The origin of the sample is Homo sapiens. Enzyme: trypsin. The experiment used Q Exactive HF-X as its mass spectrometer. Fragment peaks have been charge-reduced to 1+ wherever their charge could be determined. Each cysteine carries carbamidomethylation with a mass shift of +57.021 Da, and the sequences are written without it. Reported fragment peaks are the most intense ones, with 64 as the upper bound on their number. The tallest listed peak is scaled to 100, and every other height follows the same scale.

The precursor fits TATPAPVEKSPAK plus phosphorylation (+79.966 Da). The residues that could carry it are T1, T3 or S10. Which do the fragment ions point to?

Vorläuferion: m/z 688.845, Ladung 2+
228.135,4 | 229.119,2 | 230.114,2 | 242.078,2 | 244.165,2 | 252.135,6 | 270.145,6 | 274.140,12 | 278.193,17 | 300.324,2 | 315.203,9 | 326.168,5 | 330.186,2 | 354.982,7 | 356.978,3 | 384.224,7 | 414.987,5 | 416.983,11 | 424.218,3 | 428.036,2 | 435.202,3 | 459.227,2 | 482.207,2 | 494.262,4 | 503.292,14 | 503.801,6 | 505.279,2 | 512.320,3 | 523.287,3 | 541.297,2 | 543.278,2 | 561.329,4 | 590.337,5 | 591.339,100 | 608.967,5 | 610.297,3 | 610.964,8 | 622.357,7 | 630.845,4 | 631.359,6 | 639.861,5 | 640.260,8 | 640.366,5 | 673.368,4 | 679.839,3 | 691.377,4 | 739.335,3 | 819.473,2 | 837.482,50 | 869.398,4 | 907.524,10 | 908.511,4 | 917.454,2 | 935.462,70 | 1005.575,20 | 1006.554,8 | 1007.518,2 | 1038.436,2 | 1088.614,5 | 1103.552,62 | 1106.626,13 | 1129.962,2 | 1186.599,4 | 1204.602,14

What is seen for b3 at 274.140, y8 at 935.462 and y10 at 1103.552 fits S10 and does not fit T3. Ion evidence (y8 at 935.462, y10 at 1103.552 and y11 at 1204.602) fits S10, not T1. site: S10 | peptide: TATPAPVEKS[+79.9663]PAK.

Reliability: 99%
Labelled peaks:
  315.20 y3
  482.21 y4
  610.30 y5
  739.34 y6
  935.46 y8
  1103.55 y10
  1204.60 y11
  274.14 b3
  384.22 y4-H3PO4
  512.32 y5-H3PO4
  837.48 y8-H3PO4
  917.45 y8-H2O
  459.23 y8-H2O 2+
  1005.58 y10-H3PO4
  503.29 y10-H3PO4 2+
  543.28 y10-H2O 2+
  1106.63 y11-H3PO4
  1186.60 y11-H2O
  424.22 b5-H2O
  639.86 prec-H3PO4 2+
  679.84 prec-H2O 2+
  229.12 internal VE
  252.14 internal ATP-H2O
  270.15 internal ATP
  494.26 internal PAPVE
  622.36 internal PAPVEK
  640.37 prec-H3PO4 2+ iso1